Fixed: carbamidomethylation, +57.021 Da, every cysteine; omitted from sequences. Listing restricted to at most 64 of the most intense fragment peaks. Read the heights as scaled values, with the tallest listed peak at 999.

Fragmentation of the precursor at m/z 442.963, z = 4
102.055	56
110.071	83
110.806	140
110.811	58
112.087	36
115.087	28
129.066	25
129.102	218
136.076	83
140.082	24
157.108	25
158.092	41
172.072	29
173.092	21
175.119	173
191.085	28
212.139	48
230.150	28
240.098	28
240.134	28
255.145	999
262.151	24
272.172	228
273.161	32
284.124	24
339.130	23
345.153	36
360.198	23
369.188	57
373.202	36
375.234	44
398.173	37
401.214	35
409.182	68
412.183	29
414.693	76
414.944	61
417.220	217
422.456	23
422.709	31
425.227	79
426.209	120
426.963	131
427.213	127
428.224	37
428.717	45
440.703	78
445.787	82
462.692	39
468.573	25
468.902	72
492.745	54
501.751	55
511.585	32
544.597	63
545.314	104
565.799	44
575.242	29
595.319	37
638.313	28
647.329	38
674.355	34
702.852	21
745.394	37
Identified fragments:
175.119 → y1
360.198 → y3
417.220 → y4
545.314 → y5
273.161 → y5(2+)
674.355 → y6
745.394 → y7
373.202 → y7(2+)
501.751 → y9(2+)
565.799 → y10(2+)
647.329 → y11(2+)
157.108 → y1-H2O
158.092 → y1-NH3
428.224 → y8-H2O(2+)
428.717 → y8-NH3(2+)
492.745 → y9-H2O(2+)
702.852 → y12-NH3(2+)
284.124 → b3-CH4SO
412.183 → b4-CH4SO
575.242 → b5-CH4SO
191.085 → a2
426.963 → prec-CH4SO(4+)
102.055 → immonium E
112.087 → immonium R-NH3
136.076 → immonium Y
427.213 → prec-CH4SO(4+)+i
Candidates, best first: {"M(+15.99)AEQYKEQAEKGNAR": 0.99}
Theoretical neutral mass: 1767.8210 Da
Explained intensity: 33%
Cleavages seen: 9 of 14
Protein: Myosin-11 (MYH11, P35749)
Taxon: Homo sapiens
Measured neutral mass: 1767.823 Da
Order taken from the database: M1-Q4, E7-Q8, N13-A14

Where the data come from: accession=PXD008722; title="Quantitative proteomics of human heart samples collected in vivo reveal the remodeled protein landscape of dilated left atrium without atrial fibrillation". In terms of species, the sample is from Homo sapiens. The sample was digested using trypsin. Setup: Q Exactive, HCD.